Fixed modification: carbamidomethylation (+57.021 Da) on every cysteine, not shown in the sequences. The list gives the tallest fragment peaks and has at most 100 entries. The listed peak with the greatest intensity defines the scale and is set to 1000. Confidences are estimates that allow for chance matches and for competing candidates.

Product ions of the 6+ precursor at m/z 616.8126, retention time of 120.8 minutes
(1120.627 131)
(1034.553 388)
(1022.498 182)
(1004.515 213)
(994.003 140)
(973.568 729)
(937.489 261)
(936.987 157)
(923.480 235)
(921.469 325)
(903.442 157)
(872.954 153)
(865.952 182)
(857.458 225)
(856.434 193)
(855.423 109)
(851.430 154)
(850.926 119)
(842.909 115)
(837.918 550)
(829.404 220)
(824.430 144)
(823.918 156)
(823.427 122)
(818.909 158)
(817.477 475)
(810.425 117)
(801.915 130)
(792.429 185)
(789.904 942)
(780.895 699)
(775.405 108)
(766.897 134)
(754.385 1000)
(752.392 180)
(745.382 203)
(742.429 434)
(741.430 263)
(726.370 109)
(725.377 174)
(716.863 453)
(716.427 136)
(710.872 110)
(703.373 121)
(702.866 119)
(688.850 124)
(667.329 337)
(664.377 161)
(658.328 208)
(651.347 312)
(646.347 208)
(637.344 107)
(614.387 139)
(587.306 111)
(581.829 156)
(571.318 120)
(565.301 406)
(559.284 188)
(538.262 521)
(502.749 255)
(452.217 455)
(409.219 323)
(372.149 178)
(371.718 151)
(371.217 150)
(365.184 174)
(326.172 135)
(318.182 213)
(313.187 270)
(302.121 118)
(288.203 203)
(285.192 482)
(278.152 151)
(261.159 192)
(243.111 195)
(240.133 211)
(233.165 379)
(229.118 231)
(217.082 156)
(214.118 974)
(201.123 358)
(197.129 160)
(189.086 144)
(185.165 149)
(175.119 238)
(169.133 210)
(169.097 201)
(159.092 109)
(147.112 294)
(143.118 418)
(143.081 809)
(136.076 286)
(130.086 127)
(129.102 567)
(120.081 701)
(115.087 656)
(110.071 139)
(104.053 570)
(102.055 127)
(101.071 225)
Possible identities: {"AAAVPVEFKEHHLSEVQNMASEEKLEQVLSSMK": "secure, 99%"}
Mods: none
Formula: C160H259N43O53S2
Theoretical neutral mass: 3694.8335 Da
Precursor error: -0.4 ppm
Intensity explained: 54%
Backbone bonds with an ion: 21 of 32
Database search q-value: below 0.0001
Source protein: Isocitrate dehydrogenase [NAD] subunit, mitochondrial (Idh3b, Q91VA7)
Residues: 72-104
Observed mass: 3694.832 Da
Fragment matches: {"y13++": 754.385, "b3+": 214.118, "y14++": 789.904, "b2+": 143.081, "imm. F": 120.081, "y14-H2O++": 780.895, "a2+": 115.087, "imm. M": 104.053, "y1-H2O+": 129.102, "a4+": 285.192, "y4+": 452.217, "y5+": 565.301, "y9+": 1034.553, "internal LS": 201.123, "y8+": 921.469, "y1+": 147.112, "b4+": 313.187, "b17++ M+1": 937.489, "internal VE": 229.118, "imm. Q": 101.071, "internal VP-CO": 169.133, "y11++": 646.347, "y13-H2O++": 745.382, "internal QN": 243.111, "y7+": 792.429, "y3+": 365.184, "y6+": 664.377, "internal VP": 197.129, "b17++": 936.987, "y16-H2O++": 903.442, "internal SE": 217.082, "y10++": 581.829, "b16++": 872.954, "y2+": 278.152, "internal SE-CO": 189.086, "b18++": 994.003, "imm. H": 110.071, "internal PVE": 326.172, "y1-NH3+": 130.086, "imm. E": 102.055, "b15++": 823.427, "y12++": 710.872, "y15++": 855.423, "y7-NH3+": 775.405, "y11-H2O++": 637.344}

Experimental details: The sample analysed here came from Mus musculus. The sample: genotype: wild type; material: skeletal muscle; extract: integral membrane fraction (carbonate-extracted); time: adult. Enzyme used for proteolysis: trypsin.